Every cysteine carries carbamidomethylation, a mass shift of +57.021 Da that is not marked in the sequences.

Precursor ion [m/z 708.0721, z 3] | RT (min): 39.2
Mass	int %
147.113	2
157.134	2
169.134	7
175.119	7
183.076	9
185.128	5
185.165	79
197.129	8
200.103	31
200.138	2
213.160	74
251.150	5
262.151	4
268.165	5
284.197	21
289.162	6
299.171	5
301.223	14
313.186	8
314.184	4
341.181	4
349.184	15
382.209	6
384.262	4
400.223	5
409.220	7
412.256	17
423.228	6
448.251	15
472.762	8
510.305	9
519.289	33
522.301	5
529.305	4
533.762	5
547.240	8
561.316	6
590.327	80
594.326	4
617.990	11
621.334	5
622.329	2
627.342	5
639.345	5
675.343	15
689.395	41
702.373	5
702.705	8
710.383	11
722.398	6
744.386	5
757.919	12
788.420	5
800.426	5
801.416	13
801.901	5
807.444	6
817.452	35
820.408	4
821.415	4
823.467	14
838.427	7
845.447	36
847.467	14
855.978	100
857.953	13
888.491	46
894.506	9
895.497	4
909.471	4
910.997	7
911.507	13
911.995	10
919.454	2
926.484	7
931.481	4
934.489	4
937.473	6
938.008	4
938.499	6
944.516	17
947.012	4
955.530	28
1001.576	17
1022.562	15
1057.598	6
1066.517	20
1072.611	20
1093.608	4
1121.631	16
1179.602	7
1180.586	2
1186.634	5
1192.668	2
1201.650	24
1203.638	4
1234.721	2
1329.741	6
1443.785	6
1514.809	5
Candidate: VIAQPVANKEAIAQVAAVSSR
Posterior probability: 99%
Mods: none | Molecular formula: C92H160N28O29 | Calculated monoisotopic mass: 2121.1906 Da | Precursor error: +1.8 ppm | Bonds covered: 19 of 20 | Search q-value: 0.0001 | Order not fixed by the main ion series: V1-I2
Ion assignments:
157.13: internal IA-CO
169.13: internal PV-CO
175.12: y1
185.13: internal IA
185.17: a2
197.13: internal PV
200.10: internal AQ
213.16: b2
262.15: y2
268.17: internal PVA
284.20: b3
299.17: internal AQV
313.19: internal IAQ
314.18: internal ANK
349.18: y3
382.21: internal PVAN
384.26: a4
400.22: y8-H2O++
412.26: b4
448.25: y4
510.31: internal PVANK
519.29: y5
561.32: b11++
590.33: y6
639.35: internal PVANKE
689.40: y7
722.40: y14++
757.92: y15++
800.43: y8-NH3
807.44: y16++
817.45: y8
847.47: y17-NH3++
855.98: y17++
888.49: y9
911.00: y18-H2O++
911.51: y18-H2O++ isotope
947.01: y19-NH3++
955.53: y19++
1001.58: y10
1072.61: y11
1121.63: b11
1201.65: y12
1234.72: b12
1329.74: y13
1443.79: y14

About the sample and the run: The proteins underwent trypsin digestion.